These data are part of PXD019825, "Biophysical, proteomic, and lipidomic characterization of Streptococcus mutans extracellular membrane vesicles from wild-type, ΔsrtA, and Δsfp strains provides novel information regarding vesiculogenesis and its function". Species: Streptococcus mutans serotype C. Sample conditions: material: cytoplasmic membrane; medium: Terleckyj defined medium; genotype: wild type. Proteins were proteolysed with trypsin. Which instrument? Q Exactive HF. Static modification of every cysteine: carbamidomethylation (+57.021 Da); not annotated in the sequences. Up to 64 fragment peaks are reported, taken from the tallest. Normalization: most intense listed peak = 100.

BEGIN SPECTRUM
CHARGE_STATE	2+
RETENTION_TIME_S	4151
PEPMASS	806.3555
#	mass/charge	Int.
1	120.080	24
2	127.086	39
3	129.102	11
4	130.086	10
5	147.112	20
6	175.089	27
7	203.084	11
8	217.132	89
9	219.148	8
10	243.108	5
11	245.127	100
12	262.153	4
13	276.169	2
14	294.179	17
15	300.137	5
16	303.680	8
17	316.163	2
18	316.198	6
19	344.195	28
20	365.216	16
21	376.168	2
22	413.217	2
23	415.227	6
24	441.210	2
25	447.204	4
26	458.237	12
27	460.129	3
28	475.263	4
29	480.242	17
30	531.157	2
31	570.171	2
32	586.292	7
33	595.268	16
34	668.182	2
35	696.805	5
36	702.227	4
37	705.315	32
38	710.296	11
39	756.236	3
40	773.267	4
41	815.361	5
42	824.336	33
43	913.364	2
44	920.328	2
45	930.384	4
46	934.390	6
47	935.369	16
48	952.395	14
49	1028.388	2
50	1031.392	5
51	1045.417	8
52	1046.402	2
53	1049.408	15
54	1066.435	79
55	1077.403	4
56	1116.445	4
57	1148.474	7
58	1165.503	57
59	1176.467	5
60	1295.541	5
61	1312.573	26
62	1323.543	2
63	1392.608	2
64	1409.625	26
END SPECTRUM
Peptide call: AMPFVNQNDDDAFK - 0.99
PTMs: none
Chemical formula: C70H102N18O24S
Precursor mass error: -4.4 ppm
Protein: Ketol-acid reductoisomerase (NADP(+)) (ilvC, Q8DW43)
Organism: Streptococcus mutans
Measured neutral mass: 1610.696 Da
Fragment matches:
  120.08 immonium F
  129.10 y1-H2O
  130.09 y1-NH3
  147.11 y1
  175.09 a2
  203.08 b2
  217.13 int PF-CO
  243.11 int NQ
  245.13 int PF
  276.17 y2-H2O
  294.18 y2
  300.14 b3
  344.20 int PFV
  365.22 y3
  376.17 int MPF
  447.20 b4
  458.24 int PFVN
  460.13 int NDDD
  480.24 y4
  586.29 int PFVNQ
  595.27 y5
  696.81 y12-NH3²⁺
  705.32 y12²⁺
  710.30 y6
  824.34 y7
  934.39 y8-H2O
  935.37 y8-NH3
  952.40 y8
  1049.41 y9-NH3
  1066.44 y9
  1148.47 y10-NH3
  1165.50 y10
  1295.54 y11-NH3
  1312.57 y11
  1392.61 y12-NH3
  1409.63 y12